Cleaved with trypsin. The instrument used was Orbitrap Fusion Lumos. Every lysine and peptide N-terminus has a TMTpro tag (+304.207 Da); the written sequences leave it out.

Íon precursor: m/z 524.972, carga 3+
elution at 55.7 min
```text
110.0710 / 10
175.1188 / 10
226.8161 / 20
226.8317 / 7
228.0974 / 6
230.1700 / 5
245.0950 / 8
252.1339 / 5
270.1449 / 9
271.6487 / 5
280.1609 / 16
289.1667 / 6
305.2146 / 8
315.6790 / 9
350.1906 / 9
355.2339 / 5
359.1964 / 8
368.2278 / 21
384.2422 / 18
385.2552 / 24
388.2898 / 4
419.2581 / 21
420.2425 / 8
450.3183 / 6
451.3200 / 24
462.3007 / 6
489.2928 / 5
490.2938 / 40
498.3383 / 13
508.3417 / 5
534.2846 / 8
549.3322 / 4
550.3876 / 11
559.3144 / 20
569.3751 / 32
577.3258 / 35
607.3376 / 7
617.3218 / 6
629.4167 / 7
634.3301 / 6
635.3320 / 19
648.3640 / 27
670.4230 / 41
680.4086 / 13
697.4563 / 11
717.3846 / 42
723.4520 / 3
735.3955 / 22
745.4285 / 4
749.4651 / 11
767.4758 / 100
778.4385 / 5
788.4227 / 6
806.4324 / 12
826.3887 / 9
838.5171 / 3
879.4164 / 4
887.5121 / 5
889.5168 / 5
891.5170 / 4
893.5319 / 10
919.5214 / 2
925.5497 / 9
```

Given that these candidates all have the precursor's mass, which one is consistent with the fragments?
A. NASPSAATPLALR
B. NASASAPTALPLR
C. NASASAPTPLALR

B, namely NASASAPTALPLR. Matching b and y ions: 6 for A, 15 for B and 13 for C.

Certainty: very high, 99%
Labelled peaks: [(175.1188, "y1"), (385.2552, "y3"), (498.3383, "y4"), (569.3751, "y5"), (670.4230, "y6"), (767.4758, "y7"), (384.2422, "y7^2"), (838.5171, "y8"), (925.5497, "y9"), (419.2581, "b1"), (490.2938, "b2"), (577.3258, "b3"), (648.3640, "b4"), (735.3955, "b5"), (806.4324, "b6"), (368.2278, "y3-NH3"), (749.4651, "y7-H2O"), (559.3144, "b3-H2O"), (717.3846, "b5-H2O"), (788.4227, "b6-H2O"), (462.3007, "a2"), (549.3322, "a3"), (778.4385, "a6"), (252.1339, "int. APT-H2O"), (270.1449, "int. APT"), (305.2146, "tag ion")]